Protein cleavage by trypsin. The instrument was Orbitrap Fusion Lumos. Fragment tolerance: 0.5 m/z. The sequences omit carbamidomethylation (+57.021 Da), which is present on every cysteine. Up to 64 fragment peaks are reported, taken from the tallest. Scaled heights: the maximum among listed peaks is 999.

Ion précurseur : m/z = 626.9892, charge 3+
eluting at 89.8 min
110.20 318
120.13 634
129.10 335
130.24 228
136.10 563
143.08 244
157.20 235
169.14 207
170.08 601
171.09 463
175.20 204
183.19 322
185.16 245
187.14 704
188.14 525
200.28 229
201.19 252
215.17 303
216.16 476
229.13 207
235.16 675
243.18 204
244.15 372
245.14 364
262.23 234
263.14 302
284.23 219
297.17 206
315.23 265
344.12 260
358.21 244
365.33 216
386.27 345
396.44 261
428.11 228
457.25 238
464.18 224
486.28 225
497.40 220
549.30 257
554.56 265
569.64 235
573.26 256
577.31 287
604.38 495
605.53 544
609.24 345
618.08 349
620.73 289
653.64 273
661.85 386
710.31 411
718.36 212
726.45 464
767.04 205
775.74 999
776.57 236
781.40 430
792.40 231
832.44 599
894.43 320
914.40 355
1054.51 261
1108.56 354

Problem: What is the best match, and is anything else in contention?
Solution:
1) NTLDEVVTLLAHSSHDK 0.99

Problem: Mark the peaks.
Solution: 262.23 y_2, 200.28 y_3²⁺, 486.28 y_4, 710.31 y_6, 781.40 y_7, 894.43 y_8, 1108.56 y_10, 604.38 y_11²⁺, 718.36 y_13²⁺, 775.74 y_14²⁺, 832.44 y_15²⁺, 216.16 b_2, 129.10 y_1-H2O, 767.04 y_14-H2O²⁺, 573.26 y_5 or b_5, 653.64 y_12²⁺ or b_12²⁺, 110.20 imm H

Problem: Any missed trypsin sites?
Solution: No missed cleavages.

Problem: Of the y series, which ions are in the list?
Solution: y2, y3, y4, y6, y7, y8, y10, y11, y13, y14 and y15.

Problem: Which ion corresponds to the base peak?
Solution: The ion y_14²⁺ accounts for m/z 775.74: the last 14 residues (DEVVTLLAHSSHDK), charge 2+.